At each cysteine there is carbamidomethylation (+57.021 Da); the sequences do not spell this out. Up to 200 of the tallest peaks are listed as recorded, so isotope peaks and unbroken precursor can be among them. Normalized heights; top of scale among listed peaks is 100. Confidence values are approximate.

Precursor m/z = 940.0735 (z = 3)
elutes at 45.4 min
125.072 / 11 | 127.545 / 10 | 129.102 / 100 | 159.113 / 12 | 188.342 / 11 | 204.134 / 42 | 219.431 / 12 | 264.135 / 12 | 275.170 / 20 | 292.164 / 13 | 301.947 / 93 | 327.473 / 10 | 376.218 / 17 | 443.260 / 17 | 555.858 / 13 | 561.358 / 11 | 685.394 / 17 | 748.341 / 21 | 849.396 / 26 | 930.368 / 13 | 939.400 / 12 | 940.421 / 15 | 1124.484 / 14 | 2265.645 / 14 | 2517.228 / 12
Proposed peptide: QYKPPPSSSFDDSEEM[Oxidation]QTDQETAGK 0.90
PTMs: oxidation on M16
Elemental formula: C117H176N30O49S
Calculated mass: 2817.1923 Da
Precursor error: +2.3 ppm
Intensity explained: 48%
Bonds covered: 6 of 24
Order taken from the database: Q1-E15, M16-Q17, D19-E21, G24-K25
Marked peaks:
  204.134 y2
  275.170 y3
  376.218 y4
  748.341 y7
  849.396 y8
  1124.484 y10
  129.102 y1-H2O
  264.135 a2
  292.164 internal PPP

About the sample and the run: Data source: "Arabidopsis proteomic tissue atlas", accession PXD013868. The sample analysed here came from Arabidopsis thaliana. Sample conditions: strain: Columbia-0; genotype: wild type. Digestion was done with trypsin. Fragment spectra were generated by HCD and measured on Q Exactive HF.